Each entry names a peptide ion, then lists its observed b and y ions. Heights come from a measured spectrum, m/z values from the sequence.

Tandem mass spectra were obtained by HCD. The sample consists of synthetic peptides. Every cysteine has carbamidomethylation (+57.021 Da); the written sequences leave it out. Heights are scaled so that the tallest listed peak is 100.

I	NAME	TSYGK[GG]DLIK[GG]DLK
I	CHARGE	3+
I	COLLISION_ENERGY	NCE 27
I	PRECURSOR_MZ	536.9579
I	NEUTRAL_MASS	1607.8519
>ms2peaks
147.113 ... 11 <y1>
189.087 ... 31 <b2>
260.197 ... 36 <y2>
309.184 ... 1 <y4++>
365.727 ... 4 <y5++>
375.224 ... 12 <y3>
383.672 ... 2 <b6++>
422.269 ... 3 <y6++>
440.214 ... 2 <b7++>
600.851 ... 13 <y8++>
617.362 ... 50 <y4>
617.825 ... 1 <b9++>
629.362 ... 36 <y9++>
651.310 ... 2 <b5>
675.338 ... 6 <b10++>
710.893 ... 100 <y10++>
730.446 ... 26 <y5>
754.409 ... 26 <y11++>
766.337 ... 6 <b6>
843.530 ... 7 <y6>
879.421 ... 10 <b7>
958.557 ... 15 <y7>
992.505 ... 3 <b8>

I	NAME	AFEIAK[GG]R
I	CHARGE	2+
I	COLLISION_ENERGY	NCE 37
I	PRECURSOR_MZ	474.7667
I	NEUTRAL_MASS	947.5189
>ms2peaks
175.119 ... 33 <y1>
219.113 ... 41 <b2>
348.155 ... 10 <b3>
417.257 ... 12 <y2>
488.294 ... 62 <y3>
601.378 ... 82 <y4>
730.421 ... 100 <y5>
877.489 ... 5 <y6>

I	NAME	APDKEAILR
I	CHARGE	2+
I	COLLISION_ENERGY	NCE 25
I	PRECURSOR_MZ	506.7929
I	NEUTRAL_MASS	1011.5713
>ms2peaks
169.097 ... 9 <b2>
175.119 ... 8 <y1>
284.124 ... 9 <b3>
288.203 ... 3 <y2>
365.235 ... 9 <y6++>
401.287 ... 4 <y3>
412.219 ... 8 <b4>
422.748 ... 17 <y7++>
471.274 ... 100 <y8++>
472.324 ... 14 <y4>
541.262 ... 5 <b5>
601.367 ... 23 <y5>
612.299 ... 2 <b6>
725.383 ... 3 <b7>
729.462 ... 13 <y6>
838.467 ... 4 <b8>
844.489 ... 23 <y7>
941.541 ... 3 <y8>

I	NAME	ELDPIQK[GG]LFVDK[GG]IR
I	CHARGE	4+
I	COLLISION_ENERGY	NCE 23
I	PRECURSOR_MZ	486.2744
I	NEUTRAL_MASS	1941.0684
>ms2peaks
175.119 ... 16 <y1>
288.203 ... 32 <y2>
323.188 ... 13 <y4++>
358.161 ... 8 <b3>
372.722 ... 29 <y5++>
416.247 ... 34 <y8+++>
446.256 ... 74 <y6++>
458.933 ... 27 <y9+++>
502.798 ... 21 <y7++>
528.979 ... 100 <y11+++>
530.341 ... 17 <y3>
567.321 ... 80 <y12+++>
568.298 ... 14 <b5>
623.867 ... 29 <y8++>
645.368 ... 67 <y4>
649.361 ... 21 <b10++>
687.896 ... 46 <y9++>
744.436 ... 42 <y5>
891.505 ... 12 <y6>

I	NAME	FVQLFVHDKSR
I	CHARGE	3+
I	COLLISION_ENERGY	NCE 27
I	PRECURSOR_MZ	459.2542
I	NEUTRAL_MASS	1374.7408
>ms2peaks
175.119 ... 2 <y1>
247.144 ... 26 <b2>
262.151 ... 3 <y2>
321.670 ... 14 <y5++>
371.204 ... 23 <y6++>
375.203 ... 8 <b3>
390.246 ... 12 <y3>
444.738 ... 26 <y7++>
488.287 ... 3 <b4>
501.280 ... 51 <y8++>
505.273 ... 12 <y4>
557.806 ... 12 <b9++>
565.309 ... 100 <y9++>
614.844 ... 32 <y10++>
642.332 ... 20 <y5>
741.400 ... 9 <y6>
888.469 ... 14 <y7>
1001.553 ... 3 <y8>

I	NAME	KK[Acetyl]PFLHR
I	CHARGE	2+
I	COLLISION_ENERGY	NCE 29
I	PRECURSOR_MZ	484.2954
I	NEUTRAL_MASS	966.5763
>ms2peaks
175.119 ... 8 <y1>
299.208 ... 24 <b2>
312.178 ... 2 <y2>
335.195 ... 3 <y5++>
420.248 ... 10 <y6++>
572.330 ... 2 <y4>
669.383 ... 100 <y5>
793.472 ... 3 <b6>
839.489 ... 11 <y6>

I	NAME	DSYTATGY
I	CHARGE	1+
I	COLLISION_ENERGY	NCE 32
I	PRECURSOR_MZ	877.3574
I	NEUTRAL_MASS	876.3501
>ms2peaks
182.081 ... 54 <y1>
203.066 ... 34 <b2>
239.103 ... 63 <y2>
340.150 ... 86 <y3>
366.130 ... 63 <b3>
467.177 ... 100 <b4>
538.214 ... 43 <b5>
639.262 ... 26 <b6>

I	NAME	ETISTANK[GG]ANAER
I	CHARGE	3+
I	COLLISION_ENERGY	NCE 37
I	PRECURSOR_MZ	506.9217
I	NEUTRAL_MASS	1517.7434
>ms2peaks
175.119 ... 33 <y1>
231.098 ... 11 <b2>
304.162 ... 11 <y2>
375.199 ... 24 <y3>
401.712 ... 9 <y6++>
458.733 ... 7 <y7++>
489.242 ... 66 <y4>
494.252 ... 4 <y8++>
560.279 ... 100 <y5>
802.417 ... 28 <y6>
916.460 ... 29 <y7>
987.497 ... 19 <y8>
1088.544 ... 5 <y9>
1175.576 ... 7 <y10>

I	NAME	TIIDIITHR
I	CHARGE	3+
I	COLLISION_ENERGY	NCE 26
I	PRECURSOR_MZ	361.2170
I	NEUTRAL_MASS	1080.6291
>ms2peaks
156.593 ... 1 <y2++>
175.119 ... 15 <y1>
207.116 ... 3 <y3++>
215.139 ... 32 <b2>
263.658 ... 6 <y4++>
312.178 ... 18 <y2>
320.200 ... 27 <y5++>
328.223 ... 2 <b3>
377.714 ... 31 <y6++>
413.226 ... 100 <y3>
434.256 ... 80 <y7++>
443.250 ... 15 <b4>
490.798 ... 7 <y8++>
526.310 ... 88 <y4>
556.334 ... 3 <b5>
639.394 ... 57 <y5>
754.421 ... 92 <y6>
867.505 ... 3 <y7>

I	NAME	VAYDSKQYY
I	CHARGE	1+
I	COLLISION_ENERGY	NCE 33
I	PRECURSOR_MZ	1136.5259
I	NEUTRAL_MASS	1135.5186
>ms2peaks
171.113 ... 34 <b2>
182.081 ... 12 <y1>
334.176 ... 14 <b3>
345.145 ... 3 <y2>
449.203 ... 33 <b4>
473.203 ... 7 <y3>
536.235 ... 27 <b5>
601.298 ... 22 <y4>
664.330 ... 26 <b6>
688.330 ... 16 <y5>
792.389 ... 100 <b7>
803.357 ... 7 <y6>
955.452 ... 35 <b8>
966.420 ... 5 <y7>

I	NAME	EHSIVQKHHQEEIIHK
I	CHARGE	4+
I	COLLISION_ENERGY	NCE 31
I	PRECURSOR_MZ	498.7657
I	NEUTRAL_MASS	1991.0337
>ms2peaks
147.113 ... 70 <y1>
267.109 ... 81 <b2>
284.172 ... 59 <y2>
354.141 ... 19 <b3>
366.193 ... 7 <b9+++>
390.872 ... 7 <y9+++>
397.256 ... 33 <y3>
408.879 ... 19 <b10+++>
448.745 ... 15 <y7++>
451.893 ... 7 <b11+++>
467.225 ... 26 <b4>
509.279 ... 26 <y12+++>
510.340 ... 30 <y4>
517.275 ... 70 <y8++>
546.974 ... 15 <y13+++>
548.786 ... 19 <b9++>
566.293 ... 26 <b5>
575.985 ... 100 <y14+++>
585.804 ... 59 <y9++>
615.983 ... 85 <b15+++>
621.671 ... 4 <y15+++>
639.382 ... 26 <y5>
649.852 ... 44 <y10++>
677.337 ... 7 <b11++>
713.881 ... 26 <y11++>
741.858 ... 26 <b12++>
763.415 ... 33 <y12++>
768.425 ... 37 <y6>
798.400 ... 33 <b13++>
854.942 ... 19 <b14++>
896.484 ... 11 <y7>
923.471 ... 7 <b15++>
1170.601 ... 7 <y9>

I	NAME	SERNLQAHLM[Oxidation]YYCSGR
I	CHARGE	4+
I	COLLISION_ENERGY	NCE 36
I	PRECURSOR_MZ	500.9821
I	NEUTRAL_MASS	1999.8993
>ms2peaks
175.119 ... 25 <y1>
217.082 ... 1 <b2>
232.140 ... 12 <y2>
240.105 ... 5 <y4++>
319.172 ... 57 <y3>
373.183 ... 5 <b3>
468.736 ... 73 <b8++>
479.203 ... 100 <y4>
487.226 ... 9 <b4>
525.278 ... 49 <b9++>
598.796 ... 86 <b10++>
600.310 ... 6 <b5>
642.266 ... 10 <y5>
680.327 ... 9 <b11++>
701.306 ... 1 <y11++>
728.369 ... 9 <b6>
799.406 ... 27 <b7>
805.330 ... 3 <y6>
936.465 ... 12 <b8>
1049.549 ... 4 <b9>

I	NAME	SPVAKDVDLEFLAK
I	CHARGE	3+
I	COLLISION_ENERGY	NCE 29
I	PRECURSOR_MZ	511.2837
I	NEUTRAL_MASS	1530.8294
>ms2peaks
147.113 ... 10 <y1>
218.150 ... 19 <y2>
242.150 ... 1 <b5++>
284.160 ... 1 <b3>
299.663 ... 4 <b6++>
331.234 ... 9 <y3>
349.198 ... 3 <b7++>
355.198 ... 3 <b4>
360.718 ... 6 <y6++>
406.711 ... 1 <b8++>
478.302 ... 31 <y4>
483.293 ... 11 <b5>
589.327 ... 6 <y10++>
598.320 ... 100 <b6>
607.345 ... 51 <y5>
697.388 ... 12 <b7>
720.429 ... 38 <y6>
812.415 ... 41 <b8>
835.456 ... 77 <y7>
925.499 ... 5 <b9>
934.524 ... 7 <y8>
1049.551 ... 3 <y9>
1054.542 ... 5 <b10>
1201.610 ... 1 <b11>

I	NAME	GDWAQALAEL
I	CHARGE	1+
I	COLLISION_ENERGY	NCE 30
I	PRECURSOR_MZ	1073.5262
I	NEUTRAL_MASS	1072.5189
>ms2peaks
332.182 ... 9 <y3>
359.135 ... 76 <b3>
430.172 ... 94 <b4>
445.266 ... 7 <y4>
558.231 ... 26 <b5>
629.268 ... 100 <b6>
742.352 ... 44 <b7>
813.389 ... 34 <b8>